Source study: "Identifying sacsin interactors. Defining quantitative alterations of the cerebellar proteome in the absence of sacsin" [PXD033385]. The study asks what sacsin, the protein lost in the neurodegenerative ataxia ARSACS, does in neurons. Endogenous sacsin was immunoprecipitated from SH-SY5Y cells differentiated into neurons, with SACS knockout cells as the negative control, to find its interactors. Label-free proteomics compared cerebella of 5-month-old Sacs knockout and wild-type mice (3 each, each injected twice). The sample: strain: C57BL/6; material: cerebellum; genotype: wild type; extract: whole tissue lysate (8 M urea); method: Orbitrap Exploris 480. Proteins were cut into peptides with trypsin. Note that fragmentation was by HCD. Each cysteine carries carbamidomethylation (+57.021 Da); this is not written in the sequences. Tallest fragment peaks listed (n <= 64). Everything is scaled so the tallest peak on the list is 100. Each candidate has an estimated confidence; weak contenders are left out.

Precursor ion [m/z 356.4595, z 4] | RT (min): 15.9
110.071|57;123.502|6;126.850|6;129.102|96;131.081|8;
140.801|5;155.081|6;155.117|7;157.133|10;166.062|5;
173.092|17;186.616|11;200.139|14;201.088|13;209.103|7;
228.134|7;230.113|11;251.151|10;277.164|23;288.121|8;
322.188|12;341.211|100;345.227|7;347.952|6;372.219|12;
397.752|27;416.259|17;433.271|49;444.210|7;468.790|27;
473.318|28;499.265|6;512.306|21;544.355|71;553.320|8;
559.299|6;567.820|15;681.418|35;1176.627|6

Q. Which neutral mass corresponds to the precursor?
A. That works out to 1421.809 Da: (m/z − 1.00728) × 4.

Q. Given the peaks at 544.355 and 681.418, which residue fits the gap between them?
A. Gap of 137.063 observed, consistent with residue mass 137.059 for histidine (H).

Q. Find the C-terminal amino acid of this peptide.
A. K, lysine.

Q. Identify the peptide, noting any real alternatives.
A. {"AKAESAALHAGLRK": "99%"}

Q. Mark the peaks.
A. 341.21 = y6^2; 129.10 = y1-H2O; 544.36 = y5; 110.07 = immonium H; 433.27 = y8^2; 681.42 = y6; 473.32 = y4; 397.75 = y7^2; 468.79 = y9^2; 512.31 = y10^2; 173.09 = internal-AE-CO; 567.82 = y11-H2O^2; 200.14 = b2; 201.09 = internal-AE; 322.19 = internal-ALH; 230.11 = internal-SAA; 251.15 = internal-LH; 209.10 = internal-HA